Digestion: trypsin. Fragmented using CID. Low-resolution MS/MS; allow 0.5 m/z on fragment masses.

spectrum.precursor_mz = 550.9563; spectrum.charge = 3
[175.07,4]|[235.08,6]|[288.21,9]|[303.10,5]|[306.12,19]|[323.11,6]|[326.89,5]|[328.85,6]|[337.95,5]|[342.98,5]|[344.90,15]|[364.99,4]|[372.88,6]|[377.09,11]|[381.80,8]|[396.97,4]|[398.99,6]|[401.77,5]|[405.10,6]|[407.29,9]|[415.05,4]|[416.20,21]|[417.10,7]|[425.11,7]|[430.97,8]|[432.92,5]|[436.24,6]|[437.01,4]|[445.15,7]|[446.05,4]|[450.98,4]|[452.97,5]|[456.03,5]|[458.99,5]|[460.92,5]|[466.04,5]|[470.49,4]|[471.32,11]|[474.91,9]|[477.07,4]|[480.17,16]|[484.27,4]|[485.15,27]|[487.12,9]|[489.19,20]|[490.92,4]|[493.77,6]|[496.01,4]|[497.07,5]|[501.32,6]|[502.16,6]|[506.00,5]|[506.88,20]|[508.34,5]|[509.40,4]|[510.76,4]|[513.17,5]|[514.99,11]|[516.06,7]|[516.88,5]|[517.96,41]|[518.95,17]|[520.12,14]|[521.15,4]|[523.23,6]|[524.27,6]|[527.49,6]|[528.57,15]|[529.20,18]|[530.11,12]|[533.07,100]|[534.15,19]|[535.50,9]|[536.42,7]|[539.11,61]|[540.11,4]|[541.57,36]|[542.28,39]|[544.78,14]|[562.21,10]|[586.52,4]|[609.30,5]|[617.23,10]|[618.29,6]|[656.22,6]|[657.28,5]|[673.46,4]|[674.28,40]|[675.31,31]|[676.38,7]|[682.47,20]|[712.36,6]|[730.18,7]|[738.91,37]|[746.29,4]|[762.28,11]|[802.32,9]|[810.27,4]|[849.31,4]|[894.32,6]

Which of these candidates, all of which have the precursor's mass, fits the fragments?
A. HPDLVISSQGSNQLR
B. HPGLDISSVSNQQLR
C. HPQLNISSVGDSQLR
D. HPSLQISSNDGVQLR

A fits best. Count the b and y ions that match: 22 for A, 14 for B, 13 for C and 14 for D.

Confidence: confident
Identified fragments: y1 at 175.07; b2 at 235.08; y2 at 288.21; y3 at 416.20; y3 isotope at 417.10; b9++ or y9++ at 489.19; b10++ at 517.96; b5 at 562.21; y5 at 617.23; y6 at 674.28; b13++ at 682.47; b14++ at 738.91; b7 at 762.28; y7 at 802.32; b8 at 849.31